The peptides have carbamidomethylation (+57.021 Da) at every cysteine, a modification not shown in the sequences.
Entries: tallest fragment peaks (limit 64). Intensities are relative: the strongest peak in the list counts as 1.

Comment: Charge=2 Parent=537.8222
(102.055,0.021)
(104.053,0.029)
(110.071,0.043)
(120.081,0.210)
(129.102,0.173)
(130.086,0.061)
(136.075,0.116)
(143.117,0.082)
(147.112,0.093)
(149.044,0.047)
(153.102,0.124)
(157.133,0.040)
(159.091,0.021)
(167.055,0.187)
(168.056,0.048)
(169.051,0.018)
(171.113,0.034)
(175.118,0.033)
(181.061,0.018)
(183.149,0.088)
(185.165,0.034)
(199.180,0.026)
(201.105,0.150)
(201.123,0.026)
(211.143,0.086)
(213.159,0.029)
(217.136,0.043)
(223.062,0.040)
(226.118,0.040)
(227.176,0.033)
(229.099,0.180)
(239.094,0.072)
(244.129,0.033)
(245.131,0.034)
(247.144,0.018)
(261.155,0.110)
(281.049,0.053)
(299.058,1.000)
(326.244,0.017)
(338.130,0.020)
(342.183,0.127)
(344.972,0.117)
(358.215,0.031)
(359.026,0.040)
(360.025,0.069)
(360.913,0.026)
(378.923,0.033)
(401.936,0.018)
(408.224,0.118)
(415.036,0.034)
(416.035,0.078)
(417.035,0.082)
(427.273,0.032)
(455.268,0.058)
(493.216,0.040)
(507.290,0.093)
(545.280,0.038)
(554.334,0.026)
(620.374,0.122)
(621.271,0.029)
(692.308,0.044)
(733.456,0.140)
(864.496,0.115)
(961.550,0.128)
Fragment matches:
ion	m/z
imm. M	104.05
imm. F	120.08
y1-H2O	129.10
y1-NH3	130.09
y1	147.11
a2	183.15
b2	211.14
y2-NH3	244.13
y2	261.16
int(IIV)	326.24
b3	342.18
int(MII)	358.22
y3	408.22
a4	427.27
b4	455.27
y4	507.29
int(PMIIV)	554.33
y5	620.37
y6	733.46
y7	864.50
y8	961.55
First choice: LPMIIVFNK
Assignment confidence: 99%
Lower-ranked matches: none in contention
PTMs: none; Monoisotopic mass: 1073.6307 Da; Cleavages seen: 8 of 8; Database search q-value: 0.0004; Protein match: GPN-loop GTPase (DASC09_044830, A0AAV5QQF9); Residues: 166-174; Order not shown by the fragments: none

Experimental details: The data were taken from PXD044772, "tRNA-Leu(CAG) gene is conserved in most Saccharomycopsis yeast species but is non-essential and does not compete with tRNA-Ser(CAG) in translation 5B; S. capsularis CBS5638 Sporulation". The sample was sourced from Saccharomycopsis capsularis. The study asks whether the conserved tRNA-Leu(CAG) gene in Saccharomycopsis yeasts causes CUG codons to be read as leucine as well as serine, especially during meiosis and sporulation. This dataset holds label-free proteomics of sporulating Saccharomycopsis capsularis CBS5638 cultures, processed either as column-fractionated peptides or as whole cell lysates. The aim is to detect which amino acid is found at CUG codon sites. The sample: strain: CBS5638; material: cells; treatment: sporulation; time: 24 days; medium: YM agar. The digestion used trypsin. Data acquired on Q Exactive. These are deconvoluted peaks, so an ion of higher charge, the precursor included, can appear at its 1+ m/z.